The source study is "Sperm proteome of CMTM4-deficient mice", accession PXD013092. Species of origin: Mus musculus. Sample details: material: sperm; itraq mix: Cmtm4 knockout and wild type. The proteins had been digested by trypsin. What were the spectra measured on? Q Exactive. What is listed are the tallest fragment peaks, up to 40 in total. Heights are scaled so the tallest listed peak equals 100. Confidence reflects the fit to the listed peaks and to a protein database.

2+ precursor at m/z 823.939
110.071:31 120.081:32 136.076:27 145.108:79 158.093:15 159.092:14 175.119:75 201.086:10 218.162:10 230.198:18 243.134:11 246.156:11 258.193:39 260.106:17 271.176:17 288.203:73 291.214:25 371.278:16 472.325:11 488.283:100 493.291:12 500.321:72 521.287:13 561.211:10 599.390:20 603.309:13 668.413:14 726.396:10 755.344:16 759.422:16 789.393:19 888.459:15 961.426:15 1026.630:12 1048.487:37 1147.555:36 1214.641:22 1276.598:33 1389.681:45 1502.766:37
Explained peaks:
145.108 → whole tag
158.093 → y1-NH3
159.092 → imm W
175.119 → y1
201.086 → int AE
230.198 → a1
243.134 → int LE
258.193 → b1
260.106 → int VC[Carbamidomethyl]
271.176 → y2-NH3
288.203 → y2
371.278 → b2
472.325 → a3
488.283 → y4
500.321 → b3
561.211 → int C[Carbamidomethyl]VWD
599.390 → b4
603.309 → y5
759.422 → b5
789.393 → y6
888.459 → y7
1048.487 → y8
1147.555 → y9
1276.598 → y10
1389.681 → y11
Proposed peptide: [iTRAQ4plex]-ILEVC[Carbamidomethyl]VWDAELR 0.99
Modifications: an iTRAQ 4-plex tag on the N-terminus and carbamidomethylation on C5